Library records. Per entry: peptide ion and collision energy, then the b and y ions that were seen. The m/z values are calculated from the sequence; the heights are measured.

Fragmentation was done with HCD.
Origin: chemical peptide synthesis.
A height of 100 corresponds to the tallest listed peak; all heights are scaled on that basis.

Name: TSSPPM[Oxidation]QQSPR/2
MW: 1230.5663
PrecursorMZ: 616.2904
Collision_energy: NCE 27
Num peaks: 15
175.119 1 y1
189.087 7 b2
272.172 10 y2
276.119 3 b3
359.204 13 y3
373.172 1 b4
430.208 10 y7++
470.225 4 b5
478.735 100 y8++
487.262 6 y4
522.251 18 y9++
615.321 5 y5
762.356 3 y6
859.409 16 y7
956.462 8 y8

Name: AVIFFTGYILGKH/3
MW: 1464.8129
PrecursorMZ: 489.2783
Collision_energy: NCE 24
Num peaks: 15
156.077 7 y1
171.113 37 b2
284.197 6 b3
341.193 7 y3
394.227 2 y7++
444.751 7 y8++
454.277 7 y4
518.285 38 y9++
567.361 4 y5
591.819 65 y10++
648.361 100 y11++
697.895 3 y12++
787.446 8 y7
888.494 13 y8
1035.562 14 y9

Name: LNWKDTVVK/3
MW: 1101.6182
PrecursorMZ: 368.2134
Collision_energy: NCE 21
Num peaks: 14
147.113 12 y1
228.134 9 b2
246.181 11 y2
329.171 1 b5++
345.213 2 y6++
345.250 4 y3
438.253 47 y7++
446.297 6 y4
478.764 1 b8++
495.274 100 y8++
561.324 13 y5
689.419 13 y6
758.383 2 b6
857.452 1 b7

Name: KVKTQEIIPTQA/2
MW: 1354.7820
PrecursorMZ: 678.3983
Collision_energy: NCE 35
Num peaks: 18
218.114 62 y2
228.171 9 b2
319.161 26 y3
356.266 15 b3
357.711 2 b6++
414.253 8 b7++
416.214 100 y4
457.313 4 b4
470.795 2 b8++
519.321 1 b9++
529.298 9 y5
569.845 1 b10++
585.372 5 b5
714.414 23 b6
827.499 51 b7
940.583 78 b8
1037.635 2 b9
1138.683 5 b10

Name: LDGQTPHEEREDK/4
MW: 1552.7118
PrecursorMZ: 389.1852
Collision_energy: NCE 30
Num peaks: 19
147.113 8 y1
229.118 6 b2
262.140 8 y2
338.667 8 y5++
347.165 5 y8+++
375.182 3 b7++
403.188 5 y6++
431.534 3 b11+++
471.717 91 y7++
520.244 100 y8++
547.283 4 y4
570.768 28 y9++
634.797 3 y10++
646.797 6 b11++
663.308 9 y11++
676.326 13 y5
805.369 32 y6
942.428 13 y7
1039.480 10 y8

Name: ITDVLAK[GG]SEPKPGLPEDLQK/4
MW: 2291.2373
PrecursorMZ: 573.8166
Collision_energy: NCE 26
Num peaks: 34
147.113 9 y1
215.139 31 b2
275.171 4 y2
330.166 20 b3
365.193 100 y6++
388.255 8 y3
429.234 32 b4
498.772 22 y9++
503.282 10 y4
536.288 3 b9++
542.318 13 b5
560.637 24 y14+++
562.819 3 y10++
584.316 22 y15+++
611.346 53 y11++
613.356 11 b6
622.011 35 y16+++
632.325 14 y5
655.033 15 y17+++
675.867 10 y12++
693.376 35 y18+++
719.383 86 y13++
725.899 9 b13++
727.058 77 y19+++
729.378 76 y6
782.441 41 b14++
840.452 31 y14++
855.493 4 b7
875.970 52 y15++
932.512 40 y16++
982.047 9 y17++
996.536 35 y9
1071.568 2 b9
1221.684 3 y11

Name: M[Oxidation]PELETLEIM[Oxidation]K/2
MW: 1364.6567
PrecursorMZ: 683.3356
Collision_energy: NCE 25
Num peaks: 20
147.113 33 y1
245.095 80 b2
294.148 58 y2
374.138 63 b3
407.232 48 y3
487.222 48 b4
536.275 58 y4
561.292 5 y9++
609.818 60 y10++
616.265 32 b5
649.359 36 y5
717.312 14 b6
750.407 100 y6
830.396 13 b7
879.449 92 y7
959.439 30 b8
992.533 78 y8
1072.523 15 b9
1121.576 47 y9
1218.629 25 y10

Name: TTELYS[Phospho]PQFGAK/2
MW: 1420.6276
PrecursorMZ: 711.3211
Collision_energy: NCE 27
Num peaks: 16
147.113 22 y1
203.103 54 b2
275.171 28 y3
332.145 73 b3
422.240 25 y4
445.229 35 b4
489.210 9 y8++
545.752 11 y9++
550.298 10 y5
610.273 6 y10++
647.351 96 y6
660.797 13 y11++
814.349 63 y7
977.413 100 y8
1090.497 57 y9
1219.539 31 y10

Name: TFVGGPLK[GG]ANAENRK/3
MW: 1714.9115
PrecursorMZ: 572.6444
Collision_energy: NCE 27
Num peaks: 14
249.123 30 b2
348.192 3 b3
417.257 2 y3
522.781 2 y8++
546.299 2 y4
617.337 2 y5
627.849 14 y10++
656.360 15 y11++
684.871 83 y12++
731.379 5 y6
734.405 100 y13++
802.417 9 y7
807.939 4 y14++
1044.554 3 y8

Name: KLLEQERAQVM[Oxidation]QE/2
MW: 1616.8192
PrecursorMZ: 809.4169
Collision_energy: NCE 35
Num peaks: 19
148.060 100 y1
242.186 65 b2
276.119 40 y2
355.270 50 b3
423.154 65 y3
484.313 15 b4
548.809 75 b9++
598.343 50 b10++
671.861 50 b11++
877.420 25 y7
897.515 25 b7
968.552 20 b8
1006.462 25 y8
1096.611 70 b9
1134.521 45 y9
1195.679 35 b10
1263.563 30 y10
1342.715 15 b11
1376.647 45 y11

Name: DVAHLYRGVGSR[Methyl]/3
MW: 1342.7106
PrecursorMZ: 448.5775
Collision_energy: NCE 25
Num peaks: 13
189.135 1 y1
215.103 13 b2
286.140 2 b3
323.193 1 y6++
333.188 2 y3
404.725 13 y7++
423.199 4 b4
428.227 2 b7++
461.267 34 y8++
489.278 3 y5
529.796 45 y9++
536.283 2 b5
565.315 100 y10++

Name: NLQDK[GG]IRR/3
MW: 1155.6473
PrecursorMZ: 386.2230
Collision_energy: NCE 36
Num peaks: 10
175.119 100 y1
222.656 5 y3++
228.134 7 b2
331.220 5 y2
343.725 93 y4++
401.238 44 y5++
444.304 5 y3
465.267 94 y6++
521.809 31 y7++
686.442 3 y4